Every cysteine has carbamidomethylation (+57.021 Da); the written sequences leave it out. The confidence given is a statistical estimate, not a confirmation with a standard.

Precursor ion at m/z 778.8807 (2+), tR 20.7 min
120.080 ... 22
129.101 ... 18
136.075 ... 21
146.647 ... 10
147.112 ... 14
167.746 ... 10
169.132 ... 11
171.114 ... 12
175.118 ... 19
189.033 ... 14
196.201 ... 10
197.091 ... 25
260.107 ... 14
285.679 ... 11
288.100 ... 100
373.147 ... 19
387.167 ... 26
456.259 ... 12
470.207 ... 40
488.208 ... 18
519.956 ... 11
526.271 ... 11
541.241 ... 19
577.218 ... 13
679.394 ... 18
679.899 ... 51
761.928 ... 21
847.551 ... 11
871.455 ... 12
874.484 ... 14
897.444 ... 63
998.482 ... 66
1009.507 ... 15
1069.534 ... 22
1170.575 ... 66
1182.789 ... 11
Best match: [Formyl]-CVVTATGVNTFFGR [90%]
Formula: C68H105N19O21S
Calculated mass: 1555.7453 Da
Precursor error: +1.0 ppm
Bond coverage: 8 of 13
Order not shown by the fragments: G7-T10, F11-G13
Matched peaks:
  120.080 immonium F
  175.118 y1
  189.033 b1
  260.107 a2
  288.100 b2
  387.167 b3
  470.207 b4-H2O
  488.208 b4
  526.271 y4
  541.241 b5-H2O
  897.444 y8
  998.482 y9
  1069.534 y10
  1170.575 y11

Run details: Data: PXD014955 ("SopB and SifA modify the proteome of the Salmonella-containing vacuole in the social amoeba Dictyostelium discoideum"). The study covers Dictyostelium discoideum and Salmonella enterica subsp. enterica serovar Typhimurium str. 14028S. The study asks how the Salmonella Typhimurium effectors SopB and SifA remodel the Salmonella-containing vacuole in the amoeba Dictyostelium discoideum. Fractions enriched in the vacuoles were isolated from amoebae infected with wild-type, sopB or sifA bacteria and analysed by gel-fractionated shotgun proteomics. Proteins were proteolysed with trypsin. The spectra come from Q Exactive, and fragmentation was by HCD.